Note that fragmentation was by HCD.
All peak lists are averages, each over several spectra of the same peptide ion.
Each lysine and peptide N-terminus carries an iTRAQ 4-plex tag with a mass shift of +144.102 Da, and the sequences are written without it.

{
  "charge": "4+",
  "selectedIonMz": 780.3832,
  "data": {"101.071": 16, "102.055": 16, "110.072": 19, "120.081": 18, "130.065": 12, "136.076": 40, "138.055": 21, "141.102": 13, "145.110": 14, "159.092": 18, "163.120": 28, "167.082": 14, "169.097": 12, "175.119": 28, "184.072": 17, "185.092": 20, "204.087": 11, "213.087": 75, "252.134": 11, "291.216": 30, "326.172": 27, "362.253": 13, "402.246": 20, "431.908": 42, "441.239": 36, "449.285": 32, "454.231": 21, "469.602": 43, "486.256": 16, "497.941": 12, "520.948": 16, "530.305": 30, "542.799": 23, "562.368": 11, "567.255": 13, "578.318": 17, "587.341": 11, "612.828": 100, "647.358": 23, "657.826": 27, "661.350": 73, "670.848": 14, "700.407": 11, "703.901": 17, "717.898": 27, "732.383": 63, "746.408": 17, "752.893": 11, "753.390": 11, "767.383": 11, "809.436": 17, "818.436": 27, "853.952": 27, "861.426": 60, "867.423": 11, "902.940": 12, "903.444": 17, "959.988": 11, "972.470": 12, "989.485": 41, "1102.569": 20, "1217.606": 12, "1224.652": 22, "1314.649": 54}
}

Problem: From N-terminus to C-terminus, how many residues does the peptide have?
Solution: 29 residues in total.

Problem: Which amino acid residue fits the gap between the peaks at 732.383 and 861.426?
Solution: For a gap of 129.043, the match is glutamate (E), with residue mass 129.043.

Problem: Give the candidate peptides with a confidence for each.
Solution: AASGRPEGTIAS(+79.97)PLGSGAPDLQEAMQNLR
How sure: 99%

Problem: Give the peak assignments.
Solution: 175.12 y1; 402.25 y3; 530.31 y4; 661.35 y5; 732.38 y6; 861.43 y7; 989.49 y8; 1102.57 y9; 1217.61 y10; 1314.65 y11; 657.83 y11^2; 587.34 b5; 486.26 b9^2; 542.80 b10^2; 578.32 b11^2; 867.42 b17^2; 902.94 b18^2; 1224.65 b12-H3PO4; 612.83 b12-H3PO4^2; 717.90 b14-H3PO4^2; 746.41 b15-H3PO4^2; 818.44 b17-H3PO4^2; 853.95 b18-H3PO4^2; 959.99 b20-H3PO4^2; 141.10 internal AP-CO; 169.10 internal AP; 185.09 internal PD-CO; 213.09 internal PD; 326.17 internal PDL; 454.23 internal PDLQ; 101.07 imm. Q; 102.06 imm. E; 145.11 intact tag; 903.44 b18^2+i

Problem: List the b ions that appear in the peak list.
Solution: b5, b9, b10, b11, b17 and b18.

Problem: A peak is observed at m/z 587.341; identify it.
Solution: m/z 587.341, ion b5, the first 5 residues (AASGR), charge 1+.

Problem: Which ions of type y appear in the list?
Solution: y1, y3, y4, y5, y6, y7, y8, y9, y10 and y11.